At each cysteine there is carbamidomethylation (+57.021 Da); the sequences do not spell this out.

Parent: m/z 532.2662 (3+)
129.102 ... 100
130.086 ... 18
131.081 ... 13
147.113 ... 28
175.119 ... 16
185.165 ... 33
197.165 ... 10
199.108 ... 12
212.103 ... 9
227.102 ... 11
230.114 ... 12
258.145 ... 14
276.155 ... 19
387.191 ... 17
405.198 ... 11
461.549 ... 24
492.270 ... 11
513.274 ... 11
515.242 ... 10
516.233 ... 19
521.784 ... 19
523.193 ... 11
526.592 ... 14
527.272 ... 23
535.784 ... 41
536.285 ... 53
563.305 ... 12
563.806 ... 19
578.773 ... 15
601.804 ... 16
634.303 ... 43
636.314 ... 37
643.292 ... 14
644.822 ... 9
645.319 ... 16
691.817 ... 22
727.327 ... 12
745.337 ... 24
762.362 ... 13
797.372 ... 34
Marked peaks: 175.119 = y1 +R, 797.372 = y6, 578.773 = y9++ +ACK, 643.292 = y10++ +E, 691.817 = y11++ +P, 461.549 = y11+++, 185.165 = a2, 526.592 = prec-NH3+++
Likeliest peptide: IVPEACKPLCHDR - 90%
Elemental formula: C67H111N21O20S2 | Calculated mass: 1593.7756 Da | Error: +0.8 ppm | Protein: Cystatin fetuin-A-type domain-containing protein (ahsg1, A0A8P4FWC9) | Protein positions: 210-222 | Organism: Dicentrarchus labrax | Order not fixed by the main ion series: I1-V2, A5-K7, P8-D12

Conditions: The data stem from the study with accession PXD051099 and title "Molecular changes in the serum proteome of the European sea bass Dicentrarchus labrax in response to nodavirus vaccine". Source organism: Dicentrarchus labrax. The study characterises the serum proteome of European sea bass by shotgun proteomics and compares serum from fish vaccinated against red-spotted grouper nervous necrosis nodavirus (RGNNV) with serum from unvaccinated fish. Conditions of this sample: material: blood serum. Enzyme used for proteolysis: trypsin. Recorded on Orbitrap Exploris 480.